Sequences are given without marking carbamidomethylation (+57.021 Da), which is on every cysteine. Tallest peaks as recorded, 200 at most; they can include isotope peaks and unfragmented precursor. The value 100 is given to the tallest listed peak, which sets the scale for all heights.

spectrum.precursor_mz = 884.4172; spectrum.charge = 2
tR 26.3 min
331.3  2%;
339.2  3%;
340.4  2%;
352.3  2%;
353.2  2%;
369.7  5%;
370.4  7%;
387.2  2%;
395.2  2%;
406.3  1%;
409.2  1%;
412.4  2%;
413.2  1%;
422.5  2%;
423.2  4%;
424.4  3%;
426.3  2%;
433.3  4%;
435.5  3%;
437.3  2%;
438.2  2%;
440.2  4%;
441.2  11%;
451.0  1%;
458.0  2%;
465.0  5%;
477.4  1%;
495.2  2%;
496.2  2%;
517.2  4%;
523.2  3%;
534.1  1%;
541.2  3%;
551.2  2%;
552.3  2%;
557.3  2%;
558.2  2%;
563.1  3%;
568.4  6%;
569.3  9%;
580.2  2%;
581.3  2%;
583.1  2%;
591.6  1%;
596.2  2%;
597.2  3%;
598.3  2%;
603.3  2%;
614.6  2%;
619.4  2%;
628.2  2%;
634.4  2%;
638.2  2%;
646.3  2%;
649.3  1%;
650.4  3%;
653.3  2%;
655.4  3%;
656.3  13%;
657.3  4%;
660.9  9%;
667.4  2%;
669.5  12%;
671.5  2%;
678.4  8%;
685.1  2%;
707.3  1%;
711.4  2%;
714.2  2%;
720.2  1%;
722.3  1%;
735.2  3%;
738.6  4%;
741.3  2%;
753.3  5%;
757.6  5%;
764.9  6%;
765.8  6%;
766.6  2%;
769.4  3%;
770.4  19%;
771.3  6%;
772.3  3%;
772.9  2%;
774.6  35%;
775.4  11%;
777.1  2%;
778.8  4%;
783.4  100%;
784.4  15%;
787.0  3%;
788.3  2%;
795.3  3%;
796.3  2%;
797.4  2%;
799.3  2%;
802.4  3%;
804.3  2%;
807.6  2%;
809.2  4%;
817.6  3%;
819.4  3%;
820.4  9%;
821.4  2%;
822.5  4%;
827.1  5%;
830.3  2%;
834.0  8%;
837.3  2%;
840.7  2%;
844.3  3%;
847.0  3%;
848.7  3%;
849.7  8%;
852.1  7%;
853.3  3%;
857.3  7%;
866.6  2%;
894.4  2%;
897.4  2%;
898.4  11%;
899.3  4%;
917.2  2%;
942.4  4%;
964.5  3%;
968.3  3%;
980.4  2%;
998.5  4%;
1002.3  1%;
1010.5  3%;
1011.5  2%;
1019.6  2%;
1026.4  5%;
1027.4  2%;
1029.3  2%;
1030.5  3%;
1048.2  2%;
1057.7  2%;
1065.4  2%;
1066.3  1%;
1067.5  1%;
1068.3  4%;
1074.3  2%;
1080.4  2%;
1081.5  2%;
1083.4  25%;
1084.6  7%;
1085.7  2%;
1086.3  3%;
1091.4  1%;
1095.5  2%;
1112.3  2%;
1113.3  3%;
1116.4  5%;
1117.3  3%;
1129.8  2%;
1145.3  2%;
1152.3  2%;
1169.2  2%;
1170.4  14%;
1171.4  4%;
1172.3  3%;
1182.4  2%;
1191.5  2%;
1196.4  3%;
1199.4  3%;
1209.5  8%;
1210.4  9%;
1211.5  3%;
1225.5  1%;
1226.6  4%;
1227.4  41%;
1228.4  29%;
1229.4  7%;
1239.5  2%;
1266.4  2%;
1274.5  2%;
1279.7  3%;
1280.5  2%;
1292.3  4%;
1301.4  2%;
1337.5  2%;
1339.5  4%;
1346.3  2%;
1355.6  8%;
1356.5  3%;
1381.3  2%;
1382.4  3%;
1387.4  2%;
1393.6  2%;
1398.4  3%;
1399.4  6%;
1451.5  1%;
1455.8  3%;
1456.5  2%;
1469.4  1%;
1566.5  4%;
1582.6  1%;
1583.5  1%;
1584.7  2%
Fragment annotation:
423.2  y4-H2O
441.2  y4
523.2  b5-H2O
541.2  b5
569.3  y5
580.2  b6-H2O
656.3  y6
669.5  y13-H2O^2+
678.4  y13^2+
753.3  y7-NH3
770.4  y7
771.3  y7 13C
774.6  y15-H2O^2+
783.4  y15^2+
898.4  y8
899.3  y8 13C
980.4  b10-H2O
998.5  b10
1026.4  y9
1027.4  y9 13C
1083.4  y10
1084.6  y10 13C
1170.4  y11
1171.4  y11 13C
1209.5  y12-H2O
1210.4  y12-NH3
1211.5  y12-NH3 13C
1227.4  y12
1228.4  y12 13C
1337.5  y13-H2O
1355.6  y13
1356.5  y13 13C
Best hit: DSPLQGSGQQNSQAGQR(+10)
Probability correct: 0.99
PTMs: a heavy SILAC label on R17; Chemical formula: C62[13C]6H112N22[15N]4O29; Error: +1.5 ppm; Explained intensity: 47%

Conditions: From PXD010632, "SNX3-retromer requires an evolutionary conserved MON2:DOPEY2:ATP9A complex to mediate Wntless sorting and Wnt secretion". Organism: Homo sapiens. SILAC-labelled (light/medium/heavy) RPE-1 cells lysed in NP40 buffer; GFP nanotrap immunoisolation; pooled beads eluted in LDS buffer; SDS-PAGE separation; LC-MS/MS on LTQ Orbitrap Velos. Proteolytic enzyme: trypsin. For these measurements the instrument was LTQ Orbitrap Velos and fragmentation was done by CID. Low-resolution MS/MS; allow 0.5 m/z on fragment masses.